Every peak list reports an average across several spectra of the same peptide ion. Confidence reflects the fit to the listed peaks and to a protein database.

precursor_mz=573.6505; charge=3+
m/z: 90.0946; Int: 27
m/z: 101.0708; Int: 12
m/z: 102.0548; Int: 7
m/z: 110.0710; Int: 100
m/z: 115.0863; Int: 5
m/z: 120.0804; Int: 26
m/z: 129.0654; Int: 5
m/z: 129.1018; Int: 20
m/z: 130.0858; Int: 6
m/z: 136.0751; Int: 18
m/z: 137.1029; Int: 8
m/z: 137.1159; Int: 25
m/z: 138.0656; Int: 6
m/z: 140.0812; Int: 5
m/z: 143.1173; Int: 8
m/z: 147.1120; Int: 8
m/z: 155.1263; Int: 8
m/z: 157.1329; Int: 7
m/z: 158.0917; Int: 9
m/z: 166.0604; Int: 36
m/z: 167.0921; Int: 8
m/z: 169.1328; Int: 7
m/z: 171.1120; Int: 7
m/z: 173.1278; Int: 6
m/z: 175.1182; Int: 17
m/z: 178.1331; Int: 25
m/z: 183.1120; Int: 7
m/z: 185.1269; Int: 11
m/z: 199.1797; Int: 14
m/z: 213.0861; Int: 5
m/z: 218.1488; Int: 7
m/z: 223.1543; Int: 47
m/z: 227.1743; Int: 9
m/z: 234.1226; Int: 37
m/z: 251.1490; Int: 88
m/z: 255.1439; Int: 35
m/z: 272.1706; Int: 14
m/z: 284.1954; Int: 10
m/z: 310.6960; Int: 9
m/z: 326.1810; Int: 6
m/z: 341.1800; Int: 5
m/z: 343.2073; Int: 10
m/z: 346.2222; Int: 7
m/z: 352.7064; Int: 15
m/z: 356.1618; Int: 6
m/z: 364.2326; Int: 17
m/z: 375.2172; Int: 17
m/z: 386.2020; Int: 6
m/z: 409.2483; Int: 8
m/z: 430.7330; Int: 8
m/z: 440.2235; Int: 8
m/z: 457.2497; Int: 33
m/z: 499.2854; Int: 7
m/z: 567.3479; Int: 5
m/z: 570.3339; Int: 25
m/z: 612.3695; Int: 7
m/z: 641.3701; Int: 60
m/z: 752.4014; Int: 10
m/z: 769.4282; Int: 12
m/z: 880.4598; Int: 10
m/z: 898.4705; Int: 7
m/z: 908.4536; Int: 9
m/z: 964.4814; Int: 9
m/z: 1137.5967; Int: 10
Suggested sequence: LHILGVM[Carbamidomethyl]EQAINAPR, probability 99%
PTMs: carbamidomethylation on M7; Molecular formula: C75H127N23O21S; Explained intensity: 58%; Cleavages seen: 10 of 14; Protein: Polyribonucleotide nucleotidyltransferase (pnp, P05055); Species: Escherichia coli; Stretches of unproven order: L1-H2, L4-M7
Peaks accounted for: 175.1182 y1+, 272.1706 y2+, 343.2073 y3+, 457.2497 y4+, 570.3339 y5+, 641.3701 y6+, 769.4282 y7+, 898.4705 y8+, 251.1490 b2+, 364.2326 b3+, 158.0917 y1-NH3+, 255.1439 y2-NH3+, 326.1810 y3-NH3+, 440.2235 y4-NH3+, 752.4014 y7-NH3+, 880.4598 y8-H2O+, 346.2222 b3-H2O+, 223.1543 a2+, 143.1173 internal LG-CO, 157.1329 internal AI-CO, 171.1120 internal LG, 185.1269 internal AI, 199.1797 internal IL-CO, 227.1743 internal IL, 284.1954 internal ILG, 101.0708 Q immonium, 102.0548 E immonium, 110.0710 H immonium

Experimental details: Material from Escherichia coli was analysed. Fragmentation mode: HCD.